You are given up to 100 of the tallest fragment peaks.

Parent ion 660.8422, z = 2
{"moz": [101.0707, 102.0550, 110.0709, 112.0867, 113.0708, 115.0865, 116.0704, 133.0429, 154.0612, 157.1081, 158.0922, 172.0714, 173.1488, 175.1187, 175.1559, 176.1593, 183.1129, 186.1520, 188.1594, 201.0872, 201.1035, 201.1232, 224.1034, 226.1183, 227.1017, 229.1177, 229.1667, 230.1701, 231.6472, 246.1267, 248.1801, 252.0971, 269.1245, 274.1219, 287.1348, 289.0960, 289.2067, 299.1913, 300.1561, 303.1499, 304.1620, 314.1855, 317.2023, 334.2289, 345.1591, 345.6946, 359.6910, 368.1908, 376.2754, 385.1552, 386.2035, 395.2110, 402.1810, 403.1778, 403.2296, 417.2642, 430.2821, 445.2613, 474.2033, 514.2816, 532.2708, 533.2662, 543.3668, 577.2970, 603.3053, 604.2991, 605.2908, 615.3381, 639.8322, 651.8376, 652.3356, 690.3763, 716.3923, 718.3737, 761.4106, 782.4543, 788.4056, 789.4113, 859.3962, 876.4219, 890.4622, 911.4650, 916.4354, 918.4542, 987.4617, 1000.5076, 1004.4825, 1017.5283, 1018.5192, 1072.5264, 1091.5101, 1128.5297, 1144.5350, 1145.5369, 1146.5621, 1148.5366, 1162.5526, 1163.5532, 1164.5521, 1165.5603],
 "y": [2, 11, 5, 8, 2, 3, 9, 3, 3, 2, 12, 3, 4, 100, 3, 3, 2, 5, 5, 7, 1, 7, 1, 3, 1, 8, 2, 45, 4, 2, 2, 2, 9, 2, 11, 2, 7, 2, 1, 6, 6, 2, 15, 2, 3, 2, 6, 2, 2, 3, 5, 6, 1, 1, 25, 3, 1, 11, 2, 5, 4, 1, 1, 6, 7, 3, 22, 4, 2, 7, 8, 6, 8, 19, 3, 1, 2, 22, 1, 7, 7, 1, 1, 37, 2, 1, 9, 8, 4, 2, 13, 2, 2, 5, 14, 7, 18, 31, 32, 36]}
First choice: [+229.1629]-SQC[+57.0215]LAEVER
Est. probability: 99%
Modified residues: a TMT 6/10/11-plex tag on the N-terminus and carbamidomethylation on C3; Molecular formula: C51[13C]4H94N15[15N]O19S; Monoisotopic mass: 1319.6706 Da; Backbone bonds with an ion: 8 of 8; Measured neutral mass: 1319.670 Da
Matched peaks:
y(1)+ 175.1187
y(2)+ 304.1620
y(3)+ 403.2296
y(4)+ 532.2708
y(5)+ 603.3053
y(6)+ 716.3923
y(7)+ 876.4219
y(8)+ 1004.4825
b(1)+ 317.2023
b(2)+ 445.2613
b(3)+ 605.2908
b(4)+ 718.3737
b(5)+ 789.4113
b(6)+ 918.4542
b(7)+ 1017.5283
b(8)+ 1146.5621
y(1)-H2O+ 157.1081
y(1)-NH3+ 158.0922
y(2)-NH3+ 287.1348
y(3)-NH3+ 386.2035
y(7)-NH3+ 859.3962
y(8)-NH3+ 987.4617
a(1)+ 289.2067
a(2)+ 417.2642
a(3)+ 577.2970
a(4)+ 690.3763
a(6)+ 890.4622
parent-H2O++ 651.8376
int(AE) 201.0872
int(EV-CO) 201.1232
int(EV) 229.1177
int(C[+57.0215]L-CO) 246.1267
int(C[+57.0215]L) 274.1219
int(QC[+57.0215]) 289.0960
int(AEV) 300.1561
int(C[+57.0215]LA) 345.1591
int(QC[+57.0215]L) 402.1810
int(C[+57.0215]LAE) 474.2033
immonium Q 101.0707
immonium E 102.0550
immonium R-NH3 112.0867
immonium C(cam) 133.0429
whole tag 230.1701
parent-H2O++ iso1 652.3356

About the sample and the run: In terms of species, the sample is from Canis lupus. Serum proteomes of dogs were compared across four groups: healthy controls, idiopathic epilepsy with antiepileptic medication, idiopathic epilepsy without medication, and structural epilepsy. Samples were labeled with TMT six-plex and pooled with an internal standard. Sample details: material: serum. Protease for the digest: trypsin. Spectrometer: Q Exactive.